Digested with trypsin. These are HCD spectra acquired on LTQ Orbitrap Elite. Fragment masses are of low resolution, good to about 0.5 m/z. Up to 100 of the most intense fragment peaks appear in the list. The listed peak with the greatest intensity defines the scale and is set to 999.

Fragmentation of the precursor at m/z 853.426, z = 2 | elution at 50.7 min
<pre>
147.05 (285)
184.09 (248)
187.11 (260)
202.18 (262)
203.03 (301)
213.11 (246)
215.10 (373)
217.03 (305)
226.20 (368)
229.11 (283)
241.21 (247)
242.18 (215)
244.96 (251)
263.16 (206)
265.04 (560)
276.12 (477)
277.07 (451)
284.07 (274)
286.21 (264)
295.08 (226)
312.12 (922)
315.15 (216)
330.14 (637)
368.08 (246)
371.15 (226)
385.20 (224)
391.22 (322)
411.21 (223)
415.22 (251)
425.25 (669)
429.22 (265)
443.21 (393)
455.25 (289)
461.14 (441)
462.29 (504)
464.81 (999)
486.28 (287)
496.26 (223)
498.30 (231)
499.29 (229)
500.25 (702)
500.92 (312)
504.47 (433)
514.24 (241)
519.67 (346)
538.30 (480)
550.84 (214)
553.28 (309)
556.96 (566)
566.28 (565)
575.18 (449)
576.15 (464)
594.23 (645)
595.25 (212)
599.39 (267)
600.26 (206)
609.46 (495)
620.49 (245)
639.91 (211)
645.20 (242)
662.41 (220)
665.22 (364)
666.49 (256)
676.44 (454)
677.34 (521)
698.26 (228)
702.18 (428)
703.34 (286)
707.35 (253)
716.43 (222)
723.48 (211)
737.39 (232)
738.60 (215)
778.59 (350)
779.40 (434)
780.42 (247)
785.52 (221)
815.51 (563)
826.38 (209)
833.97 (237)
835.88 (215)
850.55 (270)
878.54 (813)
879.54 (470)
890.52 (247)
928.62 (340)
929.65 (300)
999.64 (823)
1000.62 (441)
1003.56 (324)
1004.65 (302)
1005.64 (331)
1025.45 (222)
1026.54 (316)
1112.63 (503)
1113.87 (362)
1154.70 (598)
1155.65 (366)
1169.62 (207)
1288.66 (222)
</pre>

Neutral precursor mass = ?
The calculation (m/z − 1.00728) × 2 returns 1704.837 Da.

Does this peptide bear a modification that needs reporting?
No, nothing to report.

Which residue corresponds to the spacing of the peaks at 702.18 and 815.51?
Gap of 113.33 observed, consistent with residue mass 113.08 for leucine or isoleucine (L/I).

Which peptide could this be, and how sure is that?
{"DFKPDVIIAIGGGSAMD": 0.99}

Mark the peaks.
244.96: b2-H2O+, 263.16: b2+, 265.04: y2+, 391.22: b3+, 594.23: y7+, 595.25: y7+ M+1, 702.18: b6+, 707.35: y8+, 778.59: y9+, 815.51: b7+, 928.62: b8+, 999.64: b9+, 1000.62: b9+ M+1, 1112.63: b10+, 1169.62: b11+